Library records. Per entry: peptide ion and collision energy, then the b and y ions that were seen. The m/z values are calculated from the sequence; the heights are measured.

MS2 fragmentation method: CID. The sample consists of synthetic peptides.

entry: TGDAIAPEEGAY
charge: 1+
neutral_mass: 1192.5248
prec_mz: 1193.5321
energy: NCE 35
ms2:
  439.182: 2  # y4
  529.262: 3  # b6
  568.225: 1  # y5
  665.278: 100  # y6
  736.315: 40  # y7
  755.357: 4  # b8
  849.399: 4  # y8
  884.400: 14  # b9
  920.436: 2  # y9
  941.421: 8  # b10
  1012.458: 59  # b11

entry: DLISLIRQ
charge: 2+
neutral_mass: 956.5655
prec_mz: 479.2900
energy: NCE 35
ms2:
  147.076: 8  # y1
  229.118: 37  # b2
  303.178: 25  # y2
  342.202: 37  # b3
  365.235: 19  # y6++
  406.255: 3  # b7++
  416.262: 52  # y3
  421.777: 3  # y7++
  429.234: 11  # b4
  529.346: 17  # y4
  542.318: 14  # b5
  616.378: 100  # y5
  655.403: 14  # b6
  729.462: 34  # y6
  811.504: 43  # b7

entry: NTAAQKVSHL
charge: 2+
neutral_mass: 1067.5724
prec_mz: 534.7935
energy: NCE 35
ms2:
  216.098: 42  # b2
  269.161: 25  # y2
  287.135: 21  # b3
  292.182: 2  # y5++
  356.193: 29  # y3
  357.201: 4  # b7++
  358.172: 15  # b4
  391.730: 10  # y7++
  400.717: 4  # b8++
  427.248: 81  # y8++
  455.261: 100  # y4
  469.246: 100  # b9++
  477.772: 90  # y9++
  486.231: 35  # b5
  583.356: 29  # y5
  614.326: 17  # b6
  711.415: 33  # y6
  713.394: 37  # b7
  782.452: 77  # y7
  800.426: 25  # b8
  853.489: 71  # y8
  937.485: 6  # b9

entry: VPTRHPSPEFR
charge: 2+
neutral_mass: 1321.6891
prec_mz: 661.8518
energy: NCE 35
ms2:
  298.176: 1  # b3
  322.187: 84  # y2
  436.741: 1  # b8++
  454.277: 26  # b4
  501.262: 3  # b9++
  513.267: 5  # y8++
  548.283: 8  # y4
  563.791: 6  # y9++
  574.796: 10  # b10++
  591.336: 14  # b5
  612.318: 6  # y10++
  635.315: 6  # y5
  732.367: 36  # y6
  775.421: 4  # b7
  869.426: 44  # y7
  872.474: 1  # b8
  1001.516: 100  # b9
  1148.585: 12  # b10

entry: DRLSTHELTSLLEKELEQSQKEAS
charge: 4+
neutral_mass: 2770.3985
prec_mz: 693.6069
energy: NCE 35
ms2:
  355.683: 29  # b6++
  380.860: 4  # b10+++
  389.190: 2  # y7++
  420.204: 100  # b7++
  434.225: 10  # y4
  453.712: 2  # y8++
  469.232: 6  # y12+++
  472.251: 4  # b4
  476.746: 73  # b8++
  499.263: 4  # b13+++
  506.926: 2  # y13+++
  510.254: 2  # y9++
  527.270: 41  # b9++
  541.962: 4  # b14+++
  544.621: 14  # y14+++
  562.283: 29  # y5
  570.786: 16  # b10++
  573.299: 16  # b5
  574.775: 8  # y10++
  584.976: 33  # b15+++
  622.670: 12  # b16+++
  627.328: 31  # b11++
  638.823: 14  # y11++
  645.009: 43  # y17+++
  649.315: 63  # y6
  665.685: 73  # b17+++
  683.870: 37  # b12++
  703.344: 8  # y12++
  708.371: 22  # b18+++
  710.358: 18  # b6
  733.709: 6  # y19+++
  737.381: 18  # b19+++
  748.391: 53  # b13++
  759.886: 63  # y13++
  767.392: 4  # y20+++
  777.374: 18  # y7
  780.068: 14  # b20+++
  796.403: 4  # y21+++
  812.439: 10  # b14++
  816.428: 31  # y14++
  822.766: 8  # b21+++
  834.097: 4  # y22+++
  839.401: 18  # b7
  859.944: 65  # y15++
  865.780: 53  # b22+++
  876.960: 14  # b15++
  886.131: 4  # y23+++
  889.459: 86  # b23+++
  906.416: 16  # y8
  910.468: 75  # y16++
  933.502: 31  # b16++
  952.485: 6  # b8
  967.010: 47  # y17++
  998.023: 31  # b17++
  1019.500: 6  # y9
  1031.531: 24  # y18++
  1053.532: 6  # b9
  1062.053: 4  # b18++
  1105.569: 4  # b19++
  1148.543: 4  # y10
  1169.598: 10  # b20++
  1253.648: 2  # b11

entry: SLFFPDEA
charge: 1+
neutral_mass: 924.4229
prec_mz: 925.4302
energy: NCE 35
ms2:
  334.124: 2  # y3
  348.192: 4  # b3
  431.177: 100  # y4
  495.260: 7  # b4
  578.246: 43  # y5
  592.313: 3  # b5
  707.340: 4  # b6
  725.314: 24  # y6
  836.383: 42  # b7

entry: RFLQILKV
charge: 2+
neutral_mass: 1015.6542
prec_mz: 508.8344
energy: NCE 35
ms2:
  246.181: 16  # y2
  273.163: 1  # b4++
  329.705: 2  # b5++
  359.265: 5  # y3
  386.247: 1  # b6++
  417.261: 2  # b3
  450.295: 5  # b7++
  472.349: 2  # y4
  545.319: 13  # b4
  658.404: 38  # b5
  771.488: 100  # b6
  899.583: 4  # b7